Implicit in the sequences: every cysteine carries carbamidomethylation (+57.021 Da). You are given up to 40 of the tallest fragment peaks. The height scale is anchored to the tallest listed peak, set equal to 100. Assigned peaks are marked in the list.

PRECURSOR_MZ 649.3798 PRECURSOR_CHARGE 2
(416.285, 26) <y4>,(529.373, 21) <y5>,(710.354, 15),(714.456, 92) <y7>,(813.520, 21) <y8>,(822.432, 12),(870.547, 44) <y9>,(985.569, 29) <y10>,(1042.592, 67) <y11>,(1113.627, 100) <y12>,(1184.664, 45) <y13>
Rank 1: IAAGN[Deamidated]GVGQILVGK (very high)
PTMs: deamidation on N5; Chemical formula: C57H100N16O18; Error: +3.8 ppm; Explained intensity: 94%; Neutral mass: 1296.745 Da; Order not shown by the fragments: G8-Q9, L11-K14

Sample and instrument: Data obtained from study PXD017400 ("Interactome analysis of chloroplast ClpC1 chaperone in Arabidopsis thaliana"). Species: Arabidopsis thaliana. Recorded for this sample: material: rosette leaf, StrepTactin affinity eluate. The proteins were cleaved with trypsin. The mass spectrometer was Q Exactive.